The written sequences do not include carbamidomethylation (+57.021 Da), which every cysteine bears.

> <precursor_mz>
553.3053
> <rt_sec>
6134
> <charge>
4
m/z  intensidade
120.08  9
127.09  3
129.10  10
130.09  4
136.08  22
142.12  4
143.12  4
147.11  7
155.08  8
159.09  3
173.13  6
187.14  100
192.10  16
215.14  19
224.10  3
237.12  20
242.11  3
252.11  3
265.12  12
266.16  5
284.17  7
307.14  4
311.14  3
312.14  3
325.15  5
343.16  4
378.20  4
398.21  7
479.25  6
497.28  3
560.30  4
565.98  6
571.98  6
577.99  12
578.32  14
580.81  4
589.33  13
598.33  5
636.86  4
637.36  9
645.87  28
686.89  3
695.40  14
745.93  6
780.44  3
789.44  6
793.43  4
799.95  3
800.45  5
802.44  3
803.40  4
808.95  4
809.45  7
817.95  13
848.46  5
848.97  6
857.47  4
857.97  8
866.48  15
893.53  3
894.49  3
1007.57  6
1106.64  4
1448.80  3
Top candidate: TIYTPGSTVLYRIFTVNHK
Certainty: 99%
Calculated mass: 2209.1895 Da
Error: +1.2 ppm
From protein: Complement C3 (C3, P01024)
Taxon: Homo sapiens
Measured neutral mass: 2209.192 Da
Residues the ladder does not order: T1-I2, Y11-F14
Explained peaks: y1+ 147.11, y2+ 284.17, y3+ 398.21, y4+ 497.28, y5+ 598.33, y9++ 589.33, y10++ 645.87, y11++ 695.40, y12++ 745.93, y13++ 789.44, y14++ 817.95, y15++ 866.48, y15+++ 577.99, b2+ 215.14, b3+ 378.20, b4+ 479.25, b15++ 857.47, y1-H2O+ 129.10, y1-NH3+ 130.09, y2-H2O+ 266.16, y9-NH3++ 580.81, y10-H2O++ 636.86, y10-NH3++ 637.36, y11-NH3++ 686.89, y13-H2O++ 780.44, y14-H2O++ 808.95, y14-NH3++ 809.45, y15-NH3++ 857.97, b8-H2O+ 803.40, b13-NH3+ 1448.80, b15-H2O++ 848.46, a2+ 187.14, internal PG-CO 127.09, internal PG 155.08, internal PGS-H2O 224.10, internal YT-CO 237.12, internal PGS 242.11, internal NH 252.11, internal YT 265.12, internal TPGS 343.16, immonium F 120.08, immonium Y 136.08, y15+++ 13C 578.32, b15-H2O++ 13C 848.97

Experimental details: Biological source: Homo sapiens. Sample conditions: material: L-PRF conditioned medium; extract: conditioned medium, 3 kDa ultrafiltration. Proteolytic enzyme: trypsin. Note that the data were acquired on LTQ Orbitrap Elite with HCD fragmentation.